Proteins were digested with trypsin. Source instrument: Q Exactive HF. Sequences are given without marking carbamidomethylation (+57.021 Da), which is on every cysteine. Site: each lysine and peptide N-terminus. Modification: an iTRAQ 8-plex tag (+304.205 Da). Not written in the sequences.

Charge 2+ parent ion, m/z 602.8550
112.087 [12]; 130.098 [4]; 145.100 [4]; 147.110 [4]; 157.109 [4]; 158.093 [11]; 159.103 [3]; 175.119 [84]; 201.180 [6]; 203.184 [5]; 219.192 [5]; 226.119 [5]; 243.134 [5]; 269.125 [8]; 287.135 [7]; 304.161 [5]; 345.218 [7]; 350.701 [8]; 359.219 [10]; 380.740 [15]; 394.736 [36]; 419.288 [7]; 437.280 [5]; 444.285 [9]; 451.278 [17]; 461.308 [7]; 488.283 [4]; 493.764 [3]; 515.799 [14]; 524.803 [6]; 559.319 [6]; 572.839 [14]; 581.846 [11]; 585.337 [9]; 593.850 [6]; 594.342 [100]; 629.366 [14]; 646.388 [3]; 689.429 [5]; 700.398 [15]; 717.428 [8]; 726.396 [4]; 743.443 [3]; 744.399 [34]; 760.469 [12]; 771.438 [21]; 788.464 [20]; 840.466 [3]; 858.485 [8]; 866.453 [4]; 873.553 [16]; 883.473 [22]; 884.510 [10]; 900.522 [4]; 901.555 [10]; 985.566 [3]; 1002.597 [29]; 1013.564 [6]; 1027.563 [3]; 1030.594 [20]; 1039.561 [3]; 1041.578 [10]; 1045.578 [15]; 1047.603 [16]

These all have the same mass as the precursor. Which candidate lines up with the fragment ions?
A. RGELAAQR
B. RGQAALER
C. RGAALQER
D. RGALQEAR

B
In terms of matched b and y ions, the counts are 7 for A, 15 for B, 8 for C and 5 for D.

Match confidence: 99%
Peak identities: immonium R-NH3 = 112.087, y1-H2O = 157.109, y1-NH3 = 158.093, y1 = 175.119, int. LE = 243.134, y2-NH3 = 287.135, y2 = 304.161, b4-NH3++ = 350.701, b4++ = 359.219, b5++ = 394.736, b6++ = 451.278, b1 = 461.308, y4 = 488.283, b7++ = 515.799, y5 = 559.319, precursor-H2O++ = 593.850, precursor-NH3++ = 594.342, b3-NH3 = 629.366, b3 = 646.388, b4-NH3 = 700.398, b4 = 717.428, y7-H2O = 726.396, y7 = 744.399, a5 = 760.469, b5-NH3 = 771.438, b5 = 788.464, a6 = 873.553, b6 = 901.555, a7 = 1002.597, b7-NH3 = 1013.564, b7 = 1030.594